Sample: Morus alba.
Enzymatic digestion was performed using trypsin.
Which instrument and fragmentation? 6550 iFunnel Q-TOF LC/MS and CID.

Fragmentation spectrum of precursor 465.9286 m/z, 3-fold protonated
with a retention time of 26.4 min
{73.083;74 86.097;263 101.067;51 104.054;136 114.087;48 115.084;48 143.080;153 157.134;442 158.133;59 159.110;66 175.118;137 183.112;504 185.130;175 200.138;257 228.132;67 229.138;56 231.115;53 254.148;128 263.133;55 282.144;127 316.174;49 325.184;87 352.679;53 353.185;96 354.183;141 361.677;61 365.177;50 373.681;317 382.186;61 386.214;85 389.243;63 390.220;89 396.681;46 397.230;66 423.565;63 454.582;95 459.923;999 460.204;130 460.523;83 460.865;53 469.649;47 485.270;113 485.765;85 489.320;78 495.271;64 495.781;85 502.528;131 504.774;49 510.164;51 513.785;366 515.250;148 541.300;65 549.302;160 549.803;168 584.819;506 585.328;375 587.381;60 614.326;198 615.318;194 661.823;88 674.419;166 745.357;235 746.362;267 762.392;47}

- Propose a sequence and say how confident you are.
  QVAAGGTHSVVLTR, 0.99

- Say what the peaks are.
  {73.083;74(?) 86.097;263(immonium L/I) 101.067;51(?) 104.054;136(?) 114.087;48(?) 115.084;48(?) 143.080;153(?) 157.134;442(?) 158.133;59(?) 159.110;66(?) 175.118;137(y1) 183.112;504(?) 185.130;175(?) 200.138;257(a2) 228.132;67(b2) 229.138;56(?) 231.115;53(?) 254.148;128(?) 263.133;55(?) 282.144;127(b3-NH3) 316.174;49(?) 325.184;87(?) 352.679;53(b8-H2O^2+) 353.185;96(b4-NH3) 354.183;141(?) 361.677;61(b8^2+) 365.177;50(?) 373.681;317(?) 382.186;61(?) 386.214;85(?) 389.243;63(y3) 390.220;89(?) 396.681;46(b9-NH3^2+) 397.230;66(y7-H2O^2+) 423.565;63(?) 454.582;95(?) 459.923;999(precursor-H2O^3+) 460.204;130(?) 460.523;83(?) 460.865;53(?) 469.649;47(?) 485.270;113(y9^2+) 485.765;85(?) 489.320;78(?) 495.271;64(?) 495.781;85(?) 502.528;131(?) 504.774;49(y10-H2O^2+) 510.164;51(?) 513.785;366(y10^2+) 515.250;148(?) 541.300;65(?) 549.302;160(y11^2+) 549.803;168(y11^2+ 13C) 584.819;506(y12^2+) 585.328;375(?) 587.381;60(y5) 614.326;198(?) 615.318;194(?) 661.823;88(?) 674.419;166(y6) 745.357;235(?) 746.362;267(?) 762.392;47(?)}

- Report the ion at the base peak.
  The ion precursor-H2O^3+ gives the peak at m/z 459.923; it corresponds to the whole peptide after loss of water.

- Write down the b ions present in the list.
  b2 and b8.

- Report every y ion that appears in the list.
  y1, y3, y5, y6, y9, y10, y11 and y12.

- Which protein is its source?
  14-3-3 protein 4 (L484_008661, W9RXJ7, Morus notabilis), residues 506 to 519.